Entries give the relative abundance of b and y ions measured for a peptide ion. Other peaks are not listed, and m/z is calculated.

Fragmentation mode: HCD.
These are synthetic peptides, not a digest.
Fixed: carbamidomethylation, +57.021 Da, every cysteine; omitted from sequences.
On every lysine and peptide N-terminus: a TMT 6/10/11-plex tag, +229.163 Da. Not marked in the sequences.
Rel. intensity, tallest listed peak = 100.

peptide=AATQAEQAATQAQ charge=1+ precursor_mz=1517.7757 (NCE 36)
'301.207': 39 b(1)
'372.244': 57 b(2)
'473.292': 51 b(3)
'601.351': 100 b(4)
'672.388': 64 b(5)
'801.430': 99 b(6)
'929.489': 99 b(7)
'1000.526': 57 b(8)
'1071.563': 27 b(9)
'1172.611': 11 b(10)

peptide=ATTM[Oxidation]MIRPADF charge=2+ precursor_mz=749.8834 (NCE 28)
'301.207': 2 b(1)
'449.203': 2 y(4)
'525.786': 3 b(7)++
'667.344': 9 b(10)++
'718.388': 100 y(6)

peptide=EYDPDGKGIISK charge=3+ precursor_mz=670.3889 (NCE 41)
'359.213': 35 b(1)
'376.276': 15 y(1)
'463.308': 27 y(2)
'522.276': 14 b(2)
'552.381': 2 y(6)++
'576.392': 20 y(3)
'580.892': 51 y(7)++
'632.335': 4 b(7)++
'637.303': 100 b(3)
'638.405': 2 y(8)++
'660.845': 8 b(8)++
'686.932': 49 y(9)++
'689.476': 4 y(4)
'717.387': 6 b(9)++
'734.356': 1 b(4)
'744.445': 2 y(10)++
'746.497': 17 y(5)
'773.930': 3 b(10)++
'817.445': 1 b(11)++
'825.977': 3 y(11)++
'849.383': 23 b(5)
'906.404': 2 b(6)
'1160.777': 1 y(7)

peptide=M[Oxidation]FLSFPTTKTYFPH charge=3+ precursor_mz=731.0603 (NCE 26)
'156.077': 28 y(1)
'253.130': 100 y(2)
'377.206': 2 b(1)
'400.198': 13 y(3)
'524.274': 2 b(2)
'561.811': 2 y(7)++
'563.261': 2 y(4)
'637.358': 3 b(3)
'660.861': 13 y(9)++
'664.309': 3 y(5)
'724.390': 8 b(4)
'734.395': 3 y(10)++
'764.436': 11 b(9)++
'814.960': 10 b(10)++
'871.459': 11 b(5)
'896.491': 30 b(11)++
'907.988': 1 y(13)++
'970.026': 78 b(12)++
'1018.552': 4 b(13)++
'1320.715': 2 y(9)

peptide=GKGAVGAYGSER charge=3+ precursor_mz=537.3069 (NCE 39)
'175.119': 100 y(1)
'287.192': 6 b(1)
'304.162': 3 y(2)
'322.728': 5 b(2)++
'351.239': 8 b(3)++
'386.758': 35 b(4)++
'391.194': 3 y(3)
'436.292': 19 b(5)++
'448.215': 9 y(4)
'464.803': 33 b(6)++
'500.321': 67 b(7)++
'581.853': 33 b(8)++
'610.364': 48 b(9)++
'611.278': 9 y(5)
'653.880': 24 b(10)++
'662.365': 5 y(11)++
'682.315': 7 y(6)
'718.401': 34 b(11)++
'739.337': 24 y(7)
'838.405': 7 y(8)
'966.464': 9 y(10)

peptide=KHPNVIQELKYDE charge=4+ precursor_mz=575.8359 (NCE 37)
'148.060': 13 y(1)
'263.087': 18 y(2)
'294.218': 5 b(1)++
'312.532': 48 b(4)+++
'345.555': 23 b(5)+++
'362.747': 42 b(2)++
'383.250': 2 b(6)+++
'411.274': 3 b(3)++
'425.936': 4 b(7)+++
'426.151': 4 y(3)
'468.295': 86 b(4)++
'468.950': 2 b(8)+++
'517.829': 100 b(5)++
'574.371': 51 b(6)++
'587.428': 9 b(1)
'625.731': 45 b(10)+++
'638.401': 27 b(7)++
'680.085': 4 b(11)+++
'702.922': 25 b(8)++
'718.428': 6 b(12)+++
'724.487': 9 b(2)
'759.464': 4 b(9)++
'783.409': 21 y(4)
'896.493': 7 y(5)
'1025.535': 4 y(6)
'1153.594': 3 y(7)

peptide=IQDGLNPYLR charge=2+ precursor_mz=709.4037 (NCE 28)
'175.119': 37 y(1)
'288.203': 4 y(2)
'343.254': 36 b(1)
'471.313': 11 b(2)
'548.319': 12 y(4)
'586.340': 100 b(3)
'643.361': 6 b(4)
'662.362': 5 y(5)
'756.445': 12 b(5)
'775.446': 2 y(6)
'832.468': 79 y(7)
'870.488': 34 b(6)
'947.495': 8 y(8)
'1075.553': 19 y(9)
'1130.604': 8 b(8)
'1243.688': 9 b(9)

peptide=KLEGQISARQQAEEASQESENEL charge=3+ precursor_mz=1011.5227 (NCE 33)
'132.102': 7 y(1)
'261.145': 8 y(2)
'294.218': 6 b(1)++
'350.760': 4 b(2)++
'375.187': 25 y(3)
'415.281': 31 b(3)++
'443.792': 7 b(4)++
'504.230': 4 y(4)
'507.821': 40 b(5)++
'564.363': 31 b(6)++
'587.428': 22 b(1)
'591.262': 8 y(5)
'607.879': 16 b(7)++
'643.398': 7 b(8)++
'700.512': 5 b(2)
'720.305': 2 y(6)
'721.448': 25 b(9)++
'785.477': 13 b(10)++
'829.555': 19 b(3)
'848.363': 3 y(7)
'849.507': 45 b(11)++
'885.025': 37 b(12)++
'886.576': 3 b(4)
'949.547': 70 b(13)++
'1014.068': 100 b(14)++
'1049.586': 83 b(15)++
'1093.103': 51 b(16)++
'1127.719': 6 b(6)
'1157.132': 53 b(17)++
'1214.751': 3 b(7)
'1221.653': 66 b(18)++
'1265.169': 18 b(19)++
'1285.788': 2 b(8)
'1329.690': 25 b(20)++
'1386.712': 10 b(21)++

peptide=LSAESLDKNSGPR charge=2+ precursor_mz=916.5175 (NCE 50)
'175.119': 65 y(1)
'272.172': 21 y(2)
'329.193': 31 y(3)
'343.254': 100 b(1)
'416.225': 32 y(4)
'430.286': 82 b(2)
'501.323': 29 b(3)
'530.268': 12 y(5)
'630.366': 45 b(4)
'717.398': 28 b(5)
'887.526': 59 y(6)
'945.509': 21 b(7)

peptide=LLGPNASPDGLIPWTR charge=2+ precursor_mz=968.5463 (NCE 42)
'175.119': 26 y(1)
'276.167': 6 y(2)
'343.254': 100 b(1)
'456.338': 42 b(2)
'462.246': 3 y(3)
'513.360': 27 b(3)
'559.299': 47 y(4)
'672.383': 6 y(5)
'724.456': 13 b(5)
'785.467': 2 y(6)
'795.493': 11 b(6)
'842.488': 77 y(7)
'882.525': 15 b(7)
'957.515': 1 y(8)
'1054.568': 10 y(9)
'1094.604': 4 b(9)
'1141.600': 4 y(10)
'1151.626': 6 b(10)
'1212.637': 3 y(11)
'1264.710': 3 b(11)
'1326.680': 1 y(12)
'1423.733': 4 y(13)
'1480.754': 7 y(14)
'1593.838': 4 y(15)

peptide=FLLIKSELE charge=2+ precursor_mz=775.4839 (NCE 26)
'261.145': 2 y(2)
'377.239': 28 b(1)
'477.219': 1 y(4)
'490.323': 24 b(2)
'537.378': 37 b(5)++
'580.894': 14 b(6)++
'603.407': 25 b(3)
'645.415': 99 b(7)++
'701.957': 100 b(8)++
'716.491': 19 b(4)
'834.477': 22 y(5)
'947.561': 15 y(6)
'1060.645': 16 y(7)
'1173.729': 15 y(8)

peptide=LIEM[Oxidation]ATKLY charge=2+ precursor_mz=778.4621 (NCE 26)
'343.254': 43 b(1)
'456.338': 30 b(2)
'585.381': 25 b(3)
'631.383': 55 b(7)++
'652.423': 10 y(3)
'687.925': 100 b(8)++
'732.416': 9 b(4)
'753.471': 14 y(4)
'803.453': 6 b(5)
'824.508': 12 y(5)
'904.501': 4 b(6)
'1100.586': 18 y(7)
'1213.670': 20 y(8)

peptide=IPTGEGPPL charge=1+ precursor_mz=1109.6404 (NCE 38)
'229.155': 43 y(2)
'326.207': 79 y(3)
'343.254': 100 b(1)
'383.229': 12 y(4)
'440.307': 5 b(2)
'541.355': 9 b(3)
'569.293': 1 y(6)
'598.376': 7 b(4)
'670.341': 2 y(7)
'727.419': 19 b(5)
'767.393': 13 y(8)
'784.440': 13 b(6)
'881.493': 2 b(7)

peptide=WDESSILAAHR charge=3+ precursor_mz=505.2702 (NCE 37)
'156.593': 3 y(2)++
'175.119': 82 y(1)
'192.111': 3 y(3)++
'227.630': 4 y(4)++
'284.172': 9 y(5)++
'312.178': 10 y(2)
'383.215': 38 y(3)
'416.250': 8 b(1)
'427.746': 9 y(8)++
'454.252': 100 y(4)
'531.276': 37 b(2)
'567.336': 98 y(5)
'660.319': 30 b(3)
'680.420': 45 y(6)
'747.351': 29 b(4)
'767.452': 8 y(7)
'834.383': 80 b(5)
'854.484': 23 y(8)
'947.467': 17 b(6)